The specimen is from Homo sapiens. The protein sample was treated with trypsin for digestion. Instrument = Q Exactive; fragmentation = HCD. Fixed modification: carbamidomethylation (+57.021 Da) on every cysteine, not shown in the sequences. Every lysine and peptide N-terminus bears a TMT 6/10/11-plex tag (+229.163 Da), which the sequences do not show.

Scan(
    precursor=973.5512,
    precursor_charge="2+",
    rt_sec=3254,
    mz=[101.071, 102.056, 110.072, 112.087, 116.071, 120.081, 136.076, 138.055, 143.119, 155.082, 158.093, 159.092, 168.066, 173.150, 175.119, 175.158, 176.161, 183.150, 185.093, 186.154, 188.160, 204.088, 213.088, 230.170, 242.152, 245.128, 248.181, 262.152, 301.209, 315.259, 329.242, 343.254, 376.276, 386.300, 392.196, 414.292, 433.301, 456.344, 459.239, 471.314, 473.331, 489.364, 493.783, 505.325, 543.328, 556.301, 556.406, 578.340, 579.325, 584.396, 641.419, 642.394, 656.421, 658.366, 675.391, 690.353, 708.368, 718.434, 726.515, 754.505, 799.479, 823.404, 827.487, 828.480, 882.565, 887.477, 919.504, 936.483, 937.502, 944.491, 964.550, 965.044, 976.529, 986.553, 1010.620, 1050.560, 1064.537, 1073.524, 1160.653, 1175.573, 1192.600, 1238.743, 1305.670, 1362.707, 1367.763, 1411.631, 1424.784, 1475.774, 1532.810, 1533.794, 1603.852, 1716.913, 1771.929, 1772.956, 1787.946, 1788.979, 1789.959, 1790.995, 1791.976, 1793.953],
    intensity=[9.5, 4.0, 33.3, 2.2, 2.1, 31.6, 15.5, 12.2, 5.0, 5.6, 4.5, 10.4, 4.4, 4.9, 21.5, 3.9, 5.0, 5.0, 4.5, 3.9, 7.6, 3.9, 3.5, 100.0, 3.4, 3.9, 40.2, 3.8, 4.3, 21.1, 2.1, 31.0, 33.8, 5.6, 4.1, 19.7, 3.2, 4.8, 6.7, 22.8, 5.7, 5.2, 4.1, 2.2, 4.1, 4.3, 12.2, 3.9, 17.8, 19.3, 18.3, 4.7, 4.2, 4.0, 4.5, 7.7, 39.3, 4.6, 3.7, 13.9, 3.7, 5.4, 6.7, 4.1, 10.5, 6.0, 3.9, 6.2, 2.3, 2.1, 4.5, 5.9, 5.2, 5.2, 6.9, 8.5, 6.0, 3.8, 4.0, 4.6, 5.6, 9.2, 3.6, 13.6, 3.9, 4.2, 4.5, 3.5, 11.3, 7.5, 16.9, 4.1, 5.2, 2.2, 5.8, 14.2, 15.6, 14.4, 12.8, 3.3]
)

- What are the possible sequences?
  LAGLGLQQLDEGLFSR
Confidence: high

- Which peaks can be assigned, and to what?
  Imm-Q	101.071
Imm-E	102.056
Imm-R-NH3	112.087
Imm-F	120.081
y1-NH3	158.093
y1	175.119
cleaved tag	230.170
int. LQ	242.152
y2-NH3	245.128
y2	262.152
a1	315.259
b1	343.254
a2	386.300
y3-NH3	392.196
b2	414.292
b3	471.314
a4	556.406
y5	579.325
b4	584.396
b5	641.419
y6-H2O	690.353
y6	708.368
b6	754.505
y7	823.404
b7	882.565
y8	936.483
precursor-H2O²⁺	964.550
precursor-NH3²⁺	965.044
b8	1010.620
y9	1064.537
y10-NH3	1175.573
y10	1192.600
b10	1238.743
y11	1305.670
y12	1362.707
b11	1367.763
b12	1424.784
y13	1475.774
y14	1532.810
y15	1603.852

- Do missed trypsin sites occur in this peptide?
  The peptide contains none.

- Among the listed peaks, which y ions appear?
  y1, y2, y5, y6, y7, y8, y9, y10, y11, y12, y13, y14 and y15.

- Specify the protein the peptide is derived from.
  Vasorin (VASN, Q6EMK4), residues 199 to 214.

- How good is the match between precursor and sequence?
  Against the calculated m/z of 973.5491, the error is +2.2 ppm.